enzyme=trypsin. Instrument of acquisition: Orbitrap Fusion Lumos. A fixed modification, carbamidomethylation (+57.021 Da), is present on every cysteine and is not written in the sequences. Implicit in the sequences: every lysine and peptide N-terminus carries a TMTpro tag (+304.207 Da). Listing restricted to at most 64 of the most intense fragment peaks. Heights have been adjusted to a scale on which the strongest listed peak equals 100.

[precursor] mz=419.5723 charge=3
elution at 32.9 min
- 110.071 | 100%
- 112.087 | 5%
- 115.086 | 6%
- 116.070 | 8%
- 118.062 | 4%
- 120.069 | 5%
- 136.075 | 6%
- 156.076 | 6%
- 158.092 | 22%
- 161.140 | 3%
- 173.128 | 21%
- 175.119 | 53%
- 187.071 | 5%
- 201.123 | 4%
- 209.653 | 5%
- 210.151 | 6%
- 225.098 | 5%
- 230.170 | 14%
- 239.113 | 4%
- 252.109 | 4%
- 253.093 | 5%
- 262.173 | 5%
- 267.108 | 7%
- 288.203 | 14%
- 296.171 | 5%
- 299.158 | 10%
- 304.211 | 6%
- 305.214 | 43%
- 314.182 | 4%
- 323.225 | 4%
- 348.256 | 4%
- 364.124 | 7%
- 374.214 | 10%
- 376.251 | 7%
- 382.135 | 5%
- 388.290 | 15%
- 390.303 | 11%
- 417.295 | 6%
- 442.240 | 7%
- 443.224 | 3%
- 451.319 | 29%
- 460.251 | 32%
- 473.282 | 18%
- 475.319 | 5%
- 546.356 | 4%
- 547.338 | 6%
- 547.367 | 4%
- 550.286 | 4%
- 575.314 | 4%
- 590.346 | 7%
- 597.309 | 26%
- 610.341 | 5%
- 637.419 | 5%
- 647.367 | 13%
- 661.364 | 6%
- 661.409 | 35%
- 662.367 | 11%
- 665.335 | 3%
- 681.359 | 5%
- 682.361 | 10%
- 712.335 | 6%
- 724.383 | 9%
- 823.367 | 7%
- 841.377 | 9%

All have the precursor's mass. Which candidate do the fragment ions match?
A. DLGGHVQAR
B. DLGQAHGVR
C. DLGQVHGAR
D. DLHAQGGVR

A, peptide DLGGHVQAR.

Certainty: firm, 99%
Fragment assignments:
imm H 110.071
y1 175.119
whole tag 305.214
y1-NH3 158.092
y4 473.282
b4 647.367
y3 374.214
y7 724.383
b3 590.346
y5 610.341
imm R-NH3 112.087
int GGH 252.109